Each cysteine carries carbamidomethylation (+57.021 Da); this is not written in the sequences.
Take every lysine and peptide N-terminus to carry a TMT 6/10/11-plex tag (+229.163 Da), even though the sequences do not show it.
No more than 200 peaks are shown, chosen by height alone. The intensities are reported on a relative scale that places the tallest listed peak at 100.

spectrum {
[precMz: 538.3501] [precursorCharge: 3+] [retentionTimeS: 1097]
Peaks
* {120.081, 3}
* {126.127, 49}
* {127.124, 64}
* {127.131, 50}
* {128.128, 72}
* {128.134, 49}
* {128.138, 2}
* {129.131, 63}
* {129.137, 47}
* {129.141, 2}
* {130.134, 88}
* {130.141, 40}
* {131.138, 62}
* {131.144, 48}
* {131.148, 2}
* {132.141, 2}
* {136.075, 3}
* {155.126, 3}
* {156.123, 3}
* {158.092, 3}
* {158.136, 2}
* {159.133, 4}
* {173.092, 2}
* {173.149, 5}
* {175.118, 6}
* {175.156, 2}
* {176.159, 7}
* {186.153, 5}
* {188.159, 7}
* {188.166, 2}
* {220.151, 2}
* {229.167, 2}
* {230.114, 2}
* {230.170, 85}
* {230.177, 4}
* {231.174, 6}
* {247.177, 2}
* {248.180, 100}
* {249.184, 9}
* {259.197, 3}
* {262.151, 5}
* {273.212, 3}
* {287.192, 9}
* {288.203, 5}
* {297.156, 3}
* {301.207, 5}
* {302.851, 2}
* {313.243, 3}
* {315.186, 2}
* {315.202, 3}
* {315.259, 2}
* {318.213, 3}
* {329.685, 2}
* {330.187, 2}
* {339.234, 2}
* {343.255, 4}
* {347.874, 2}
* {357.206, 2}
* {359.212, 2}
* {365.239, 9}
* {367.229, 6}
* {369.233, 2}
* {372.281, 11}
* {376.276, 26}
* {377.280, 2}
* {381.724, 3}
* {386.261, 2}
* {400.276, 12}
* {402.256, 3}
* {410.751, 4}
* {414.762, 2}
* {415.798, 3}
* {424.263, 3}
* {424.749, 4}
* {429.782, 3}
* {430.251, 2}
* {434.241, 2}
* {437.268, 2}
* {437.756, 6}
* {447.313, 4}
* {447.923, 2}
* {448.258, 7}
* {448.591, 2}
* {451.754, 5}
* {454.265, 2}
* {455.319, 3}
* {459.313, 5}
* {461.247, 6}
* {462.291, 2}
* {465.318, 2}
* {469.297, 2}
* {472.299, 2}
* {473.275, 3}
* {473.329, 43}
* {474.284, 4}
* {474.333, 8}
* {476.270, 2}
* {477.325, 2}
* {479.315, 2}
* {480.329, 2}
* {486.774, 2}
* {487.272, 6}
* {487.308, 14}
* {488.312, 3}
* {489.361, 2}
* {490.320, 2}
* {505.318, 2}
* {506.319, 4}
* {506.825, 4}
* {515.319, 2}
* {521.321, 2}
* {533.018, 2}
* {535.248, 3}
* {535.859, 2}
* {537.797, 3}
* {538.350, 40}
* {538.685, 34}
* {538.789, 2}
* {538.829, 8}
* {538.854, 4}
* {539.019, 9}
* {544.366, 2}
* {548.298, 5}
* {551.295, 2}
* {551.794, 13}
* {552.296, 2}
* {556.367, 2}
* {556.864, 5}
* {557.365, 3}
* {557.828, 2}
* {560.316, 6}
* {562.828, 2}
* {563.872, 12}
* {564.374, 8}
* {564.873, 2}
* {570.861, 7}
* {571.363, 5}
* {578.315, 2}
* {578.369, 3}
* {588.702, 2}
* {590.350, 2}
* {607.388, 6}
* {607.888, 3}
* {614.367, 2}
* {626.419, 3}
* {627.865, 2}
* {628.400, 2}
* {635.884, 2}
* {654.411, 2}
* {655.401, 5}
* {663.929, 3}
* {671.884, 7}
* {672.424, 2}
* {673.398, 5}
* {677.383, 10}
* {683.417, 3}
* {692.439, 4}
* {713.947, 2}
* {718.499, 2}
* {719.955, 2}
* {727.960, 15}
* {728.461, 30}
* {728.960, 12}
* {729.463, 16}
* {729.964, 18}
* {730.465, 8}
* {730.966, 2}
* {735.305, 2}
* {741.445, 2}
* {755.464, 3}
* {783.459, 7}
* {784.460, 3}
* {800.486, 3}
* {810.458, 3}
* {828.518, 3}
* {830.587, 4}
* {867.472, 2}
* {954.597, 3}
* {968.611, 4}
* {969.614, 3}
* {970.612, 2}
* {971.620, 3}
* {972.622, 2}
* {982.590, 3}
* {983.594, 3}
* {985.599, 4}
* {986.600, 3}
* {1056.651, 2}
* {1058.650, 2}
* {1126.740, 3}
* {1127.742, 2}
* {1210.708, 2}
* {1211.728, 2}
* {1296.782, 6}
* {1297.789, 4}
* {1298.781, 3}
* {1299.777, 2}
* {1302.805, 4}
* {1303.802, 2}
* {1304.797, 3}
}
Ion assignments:
376.276	y1
473.329	y2
830.587	y3
415.798	y3++
1126.740	y6
563.872	y6++
607.388	y7++
663.929	y8++
287.192	b1
400.276	b2
487.308	b3
655.401	b5
783.459	b6
570.861	b7++
455.319	y2-H2O
469.297	b3-H2O
259.197	a1
372.281	a2
459.313	a3
755.464	a6
538.350	prec+++
297.156	int PAQ
557.365	int AQK
654.411	int PAQK
230.170	whole tag
126.127	tag reporter
127.124	tag reporter
127.131	tag reporter
128.128	tag reporter
128.134	tag reporter
128.138	tag reporter
129.131	tag reporter
129.137	tag reporter
129.141	tag reporter
130.134	tag reporter
130.141	tag reporter
131.138	tag reporter
131.144	tag reporter
131.148	tag reporter
132.141	tag reporter isotope
231.174	whole tag isotope
377.280	y1 isotope
474.333	y2 isotope
488.312	b3 isotope
538.685	prec+++ isotope
564.374	y6++ isotope
564.873	y6++ 2nd isotope
571.363	b7++ isotope
607.888	y7++ isotope
784.460	b6 isotope
1127.742	y6 isotope
Assignment: GLSPAQKPK
Est. probability: 0.99
Calculated mass: 1612.0281 Da
Error: +0.3 ppm
Backbone bonds with an ion: 7 of 8
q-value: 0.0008
Neutral mass: 1612.028 Da

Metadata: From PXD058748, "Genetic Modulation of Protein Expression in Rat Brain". Source organism: Rattus norvegicus. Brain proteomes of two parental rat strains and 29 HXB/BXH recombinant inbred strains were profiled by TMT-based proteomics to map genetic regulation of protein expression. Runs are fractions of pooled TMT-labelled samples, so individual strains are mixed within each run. Enzymatic digestion was performed using trypsin. The instrument in this experiment was Orbitrap Fusion; ions were fragmented by HCD.